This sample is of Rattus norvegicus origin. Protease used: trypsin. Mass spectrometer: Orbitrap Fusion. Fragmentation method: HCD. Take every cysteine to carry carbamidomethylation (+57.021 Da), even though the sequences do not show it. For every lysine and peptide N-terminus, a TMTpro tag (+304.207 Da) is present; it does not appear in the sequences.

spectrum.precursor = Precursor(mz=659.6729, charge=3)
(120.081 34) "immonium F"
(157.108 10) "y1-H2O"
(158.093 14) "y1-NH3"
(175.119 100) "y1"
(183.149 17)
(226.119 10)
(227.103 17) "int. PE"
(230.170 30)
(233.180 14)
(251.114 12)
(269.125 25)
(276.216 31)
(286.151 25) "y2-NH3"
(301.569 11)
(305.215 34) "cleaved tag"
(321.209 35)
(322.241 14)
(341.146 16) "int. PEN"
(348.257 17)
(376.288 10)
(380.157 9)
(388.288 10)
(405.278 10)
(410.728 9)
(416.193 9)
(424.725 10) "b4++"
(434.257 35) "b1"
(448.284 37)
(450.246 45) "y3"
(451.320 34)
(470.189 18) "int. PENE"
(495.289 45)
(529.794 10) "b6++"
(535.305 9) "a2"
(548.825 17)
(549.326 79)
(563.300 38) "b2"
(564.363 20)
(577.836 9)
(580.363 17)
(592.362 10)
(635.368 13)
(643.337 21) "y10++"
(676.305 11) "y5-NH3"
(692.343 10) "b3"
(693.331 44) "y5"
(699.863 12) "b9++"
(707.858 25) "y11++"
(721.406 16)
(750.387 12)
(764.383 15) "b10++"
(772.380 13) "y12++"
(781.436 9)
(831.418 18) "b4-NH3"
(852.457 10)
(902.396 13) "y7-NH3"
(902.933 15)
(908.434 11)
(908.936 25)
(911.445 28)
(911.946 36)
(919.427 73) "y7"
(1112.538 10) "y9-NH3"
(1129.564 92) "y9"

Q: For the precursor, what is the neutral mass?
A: The neutral mass is 1975.997 Da, from (m/z − 1.00728) × 3.

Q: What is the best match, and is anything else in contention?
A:
1. EEERPLPENEFQR (0.99)

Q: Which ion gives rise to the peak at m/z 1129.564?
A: m/z 1129.564 is y9: the last 9 residues (PLPENEFQR), charge 1+.

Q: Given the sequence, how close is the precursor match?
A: Using the theoretical m/z of 659.6714, one obtains an error of +2.3 ppm.

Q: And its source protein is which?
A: Potassium voltage-gated channel subfamily A member 2 (Kcna2, P63142), residues 135 to 147.

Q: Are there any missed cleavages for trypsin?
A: Missed cleavages: none.